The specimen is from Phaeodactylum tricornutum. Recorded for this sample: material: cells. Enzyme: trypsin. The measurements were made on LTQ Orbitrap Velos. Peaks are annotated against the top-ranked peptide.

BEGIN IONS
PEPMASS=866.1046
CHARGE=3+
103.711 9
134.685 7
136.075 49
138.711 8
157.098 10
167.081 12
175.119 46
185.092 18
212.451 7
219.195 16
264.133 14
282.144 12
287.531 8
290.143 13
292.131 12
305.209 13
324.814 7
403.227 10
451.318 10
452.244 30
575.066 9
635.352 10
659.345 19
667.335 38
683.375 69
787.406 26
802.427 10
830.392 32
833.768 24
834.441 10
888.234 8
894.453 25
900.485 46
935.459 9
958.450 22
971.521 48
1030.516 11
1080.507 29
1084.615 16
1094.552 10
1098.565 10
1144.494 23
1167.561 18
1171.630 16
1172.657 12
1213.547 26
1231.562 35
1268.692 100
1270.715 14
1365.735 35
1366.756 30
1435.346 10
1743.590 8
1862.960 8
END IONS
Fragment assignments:
- 175.119: y1 +R
- 290.143: y2 +D
- 403.227: y3 +I
- 659.345: y5 +QQ
- 787.406: y6 +Q
- 900.485: y7 +L
- 971.521: y8 +A
- 1084.615: y9 +L
- 1171.630: y10 +S
- 1268.692: y11 +P
- 1365.735: y12 +P
- 683.375: y12^2+
- 452.244: b1 +[iTRAQ8plex]-M[Oxidation]
- 667.335: b3 +SQ
- 830.392: b4 +Y
- 958.450: b5 +Q
- 1231.562: b8 +ADS
- 894.453: b5-CH4SO
- 1213.547: b8-H2O
- 157.098: SP-CO internal
- 167.081: SP-H2O internal
- 185.092: SP internal
- 264.133: SPP-H2O internal
- 282.144: SPP internal
- 136.075: Y immonium
- 305.209: intact tag
Best hit: [iTRAQ8plex]-M[Oxidation]SQYQADSPPSLALQQQIDR [0.99]
Molecular formula: C103[13C]7H178N31[15N]O38S
Monoisotopic mass: 2595.2906 Da
Precursor error: +0.5 ppm
Matched intensity: 69%
Bonds covered: 15 of 19
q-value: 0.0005
Observed mass: 2595.292 Da